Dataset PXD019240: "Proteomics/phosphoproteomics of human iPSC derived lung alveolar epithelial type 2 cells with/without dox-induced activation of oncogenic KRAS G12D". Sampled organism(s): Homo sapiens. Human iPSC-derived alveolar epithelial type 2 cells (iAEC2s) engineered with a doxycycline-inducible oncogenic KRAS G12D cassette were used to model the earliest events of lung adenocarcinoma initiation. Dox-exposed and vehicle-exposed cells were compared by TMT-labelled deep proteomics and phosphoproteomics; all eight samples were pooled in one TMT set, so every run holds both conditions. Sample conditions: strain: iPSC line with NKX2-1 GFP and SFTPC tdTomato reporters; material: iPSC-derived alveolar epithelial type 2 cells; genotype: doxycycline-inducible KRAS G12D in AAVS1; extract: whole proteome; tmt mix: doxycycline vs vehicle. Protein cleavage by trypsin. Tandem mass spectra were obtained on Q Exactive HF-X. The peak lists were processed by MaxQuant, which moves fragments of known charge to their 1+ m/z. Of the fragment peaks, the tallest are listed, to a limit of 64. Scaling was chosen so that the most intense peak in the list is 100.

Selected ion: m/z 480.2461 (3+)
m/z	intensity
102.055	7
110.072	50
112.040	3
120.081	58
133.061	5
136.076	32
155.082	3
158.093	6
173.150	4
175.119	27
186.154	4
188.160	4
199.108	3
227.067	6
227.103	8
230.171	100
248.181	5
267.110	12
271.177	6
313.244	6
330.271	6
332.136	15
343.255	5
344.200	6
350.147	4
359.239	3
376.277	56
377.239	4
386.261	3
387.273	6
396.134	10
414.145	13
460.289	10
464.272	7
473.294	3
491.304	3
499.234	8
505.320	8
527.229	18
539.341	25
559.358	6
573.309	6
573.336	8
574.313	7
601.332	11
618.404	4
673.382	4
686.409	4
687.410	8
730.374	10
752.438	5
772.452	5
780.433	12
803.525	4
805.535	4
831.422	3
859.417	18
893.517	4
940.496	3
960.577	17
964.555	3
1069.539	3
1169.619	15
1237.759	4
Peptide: HEM(ox)LPEFYK(tmt)
Certainty: very high
Not ruled out: none
Calculated monoisotopic mass: 1437.7165 Da
Mass error: -0.0 ppm
Matched intensity: 54%
Bond coverage: 6 of 8
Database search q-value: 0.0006
Protein: Cullin-associated NEDD8-dissociated protein 1 (CAND1, Q86VP6)
Protein positions: 365-373
Organism: Homo sapiens
Matched peaks: 102.055 imm. E, 110.072 imm. H, 120.081 imm. F, 136.076 imm. Y, 230.171 intact tag, 267.110 b2, 350.147 b3-CH4SO, 376.277 y1, 396.134 b3-H2O, 414.145 b3, 499.234 a4, 527.229 b4, 539.341 y2, 686.409 y3